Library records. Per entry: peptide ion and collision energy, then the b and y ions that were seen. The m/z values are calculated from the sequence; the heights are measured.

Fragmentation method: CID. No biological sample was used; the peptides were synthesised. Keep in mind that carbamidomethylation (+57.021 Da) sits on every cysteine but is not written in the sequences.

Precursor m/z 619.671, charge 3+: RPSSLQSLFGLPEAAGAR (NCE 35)
1. 1603.844,1 y16
2. 1188.637,1 y12
3. 1186.658,4 b11
4. 1101.605,1 y11
5. 1073.574,4 b10
6. 1016.552,1 b9
7. 988.521,4 y10
8. 869.484,4 b8
9. 841.453,12 y9
10. 806.428,1 b16^2+
11. 802.426,1 y16^2+
12. 784.431,2 y8
13. 777.917,6 b15^2+
14. 756.400,1 b7
15. 742.399,3 b14^2+
16. 715.394,1 y14^2+
17. 706.880,1 b13^2+
18. 671.347,59 y7
19. 669.368,1 b6
20. 642.359,1 b12^2+
21. 593.833,100 b11^2+
22. 574.294,2 y6
23. 551.306,1 y11^2+
24. 541.309,1 b5
25. 537.291,11 b10^2+
26. 508.780,13 b9^2+
27. 494.764,5 y10^2+
28. 445.252,3 y5
29. 435.246,5 b8^2+
30. 428.225,1 b4
31. 421.230,1 y9^2+
32. 392.719,2 y8^2+
33. 378.704,1 b7^2+
34. 374.215,1 y4
35. 341.193,1 b3
36. 336.177,16 y7^2+
37. 335.188,1 b6^2+
38. 303.178,2 y3
39. 271.158,1 b5^2+
40. 254.161,1 b2
41. 246.156,1 y2
42. 223.130,1 y5^2+
43. 175.119,1 y1

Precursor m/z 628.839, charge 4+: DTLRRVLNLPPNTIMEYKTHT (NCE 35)
1. 1490.844,1 b13
2. 1431.694,1 y12
3. 1334.641,1 y11
4. 1275.753,1 b11
5. 1237.588,1 y10
6. 1178.700,1 b10
7. 1148.633,1 y19^2+
8. 1128.612,1 b19^2+
9. 1123.545,1 y9
10. 1081.648,1 b9
11. 1078.088,1 b18^2+
12. 1022.498,2 y8
13. 1014.041,4 y17^2+
14. 968.564,1 b8
15. 935.990,1 y16^2+
16. 932.509,12 b16^2+
17. 909.413,37 y7
18. 886.456,1 y15^2+
19. 867.988,12 b15^2+
20. 854.521,1 b7
21. 829.914,2 y14^2+
22. 802.468,52 b14^2+
23. 798.430,21 b20^3+
24. 778.373,13 y6
25. 752.744,4 b19^3+
26. 745.926,100 b13^2+
27. 741.437,1 b6
28. 728.397,3 y18^3+
29. 719.061,1 b18^3+
30. 716.350,5 y12^2+
31. 695.402,42 b12^2+
32. 676.363,1 y17^3+
33. 667.824,1 y11^2+
34. 649.330,11 y5
35. 642.368,1 b5
36. 638.380,2 b11^2+
37. 622.008,1 b16^3+
38. 619.298,1 y10^2+
39. 591.306,6 y15^3+
40. 589.854,9 b10^2+
41. 578.994,1 b15^3+
42. 562.276,2 y9^2+
43. 553.612,3 y14^3+
44. 541.327,16 b9^2+
45. 535.314,2 b14^3+
46. 515.597,3 y13^3+
47. 511.752,4 y8^2+
48. 486.267,7 y4
49. 484.785,4 b8^2+
50. 445.552,1 y11^3+
51. 413.201,1 y10^3+
52. 393.572,1 b10^3+
53. 375.187,1 y9^3+
54. 361.221,1 b9^3+
55. 358.172,2 y3
56. 341.504,1 y8^3+
57. 330.166,1 b3
58. 325.169,2 y5^2+
59. 323.526,1 b8^3+
60. 321.688,1 b5^2+
61. 303.809,1 y7^3+
62. 285.512,1 b7^3+
63. 260.129,1 y6^3+
64. 257.124,1 y2
65. 217.115,1 y5^3+
66. 217.082,1 b2

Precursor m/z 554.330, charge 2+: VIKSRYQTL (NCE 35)
1. 1008.584,1 y8
2. 976.557,1 b8
3. 895.500,41 y7
4. 875.510,9 b7
5. 767.405,39 y6
6. 747.451,5 b6
7. 680.373,5 y5
8. 584.388,5 b5
9. 524.271,2 y4
10. 504.795,13 y8^2+
11. 488.782,20 b8^2+
12. 448.253,100 y7^2+
13. 438.259,4 b7^2+
14. 428.287,2 b4
15. 384.206,1 y6^2+
16. 374.229,1 b6^2+
17. 361.208,1 y3
18. 341.255,1 b3
19. 340.690,1 y5^2+
20. 233.150,5 y2
21. 213.160,7 b2

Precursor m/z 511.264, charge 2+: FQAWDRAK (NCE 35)
1. 875.416,8 b7
2. 874.453,1 y7
3. 804.379,3 b6
4. 746.394,100 y6
5. 675.357,29 y5
6. 648.278,9 b5
7. 533.251,1 b4
8. 489.278,11 y4
9. 438.212,9 b7^2+
10. 437.730,9 y7^2+
11. 374.251,23 y3
12. 373.701,4 y6^2+
13. 347.171,16 b3
14. 338.182,1 y5^2+
15. 276.134,38 b2
16. 218.150,1 y2
17. 147.113,1 y1

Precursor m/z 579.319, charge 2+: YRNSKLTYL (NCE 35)
1. 1026.537,2 b8
2. 994.568,1 y8
3. 863.473,39 b7
4. 838.467,5 y7
5. 762.426,69 b6
6. 724.424,2 y6
7. 649.342,52 b5
8. 637.392,2 y5
9. 521.247,12 b4
10. 513.772,100 b8^2+
11. 509.297,3 y4
12. 497.788,3 y8^2+
13. 434.215,6 b3
14. 432.240,24 b7^2+
15. 419.737,1 y7^2+
16. 396.213,6 y3
17. 381.716,11 b6^2+
18. 325.174,2 b5^2+
19. 320.172,9 b2
20. 319.200,1 y5^2+
21. 295.165,41 y2
22. 261.127,2 b4^2+

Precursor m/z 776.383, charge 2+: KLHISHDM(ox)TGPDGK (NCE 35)
1. 1423.663,2 y13
2. 1348.631,39 b12
3. 1310.579,5 y12
4. 1233.604,1 b11
5. 1173.521,27 y11
6. 1136.552,9 b10
7. 1079.530,8 b9
8. 1060.436,76 y10
9. 978.483,12 b8
10. 973.404,18 y9
11. 836.345,19 y8
12. 831.447,63 b7
13. 721.319,53 y7
14. 716.420,18 b6
15. 712.335,79 y13^2+
16. 703.330,33 b13^2+
17. 674.819,100 b12^2+
18. 655.793,79 y12^2+
19. 617.306,4 b11^2+
20. 587.264,8 y11^2+
21. 579.361,9 b5
22. 574.283,13 y6
23. 568.779,1 b10^2+
24. 540.269,2 b9^2+
25. 530.722,1 y10^2+
26. 492.329,41 b4
27. 487.206,2 y9^2+
28. 473.235,13 y5
29. 416.227,9 b7^2+
30. 416.214,9 y4
31. 379.245,14 b3
32. 361.163,11 y7^2+
33. 319.161,4 y3
34. 242.186,3 b2

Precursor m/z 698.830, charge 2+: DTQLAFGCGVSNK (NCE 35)
1. 1250.547,4 b12
2. 1180.578,2 y11
3. 1136.504,13 b11
4. 1052.519,20 y10
5. 1049.472,54 b10
6. 950.404,5 b9
7. 939.435,64 y9
8. 893.382,11 b8
9. 868.398,100 y8
10. 733.352,8 b7
11. 721.330,86 y7
12. 676.330,54 b6
13. 664.308,16 y6
14. 641.316,5 y12^2+
15. 590.793,22 y11^2+
16. 529.262,48 b5
17. 504.278,15 y5
18. 470.221,1 y9^2+
19. 458.225,23 b4
20. 447.256,6 y4
21. 434.703,1 y8^2+
22. 361.169,1 y7^2+
23. 348.188,42 y3
24. 345.140,12 b3
25. 261.156,6 y2
26. 217.082,1 b2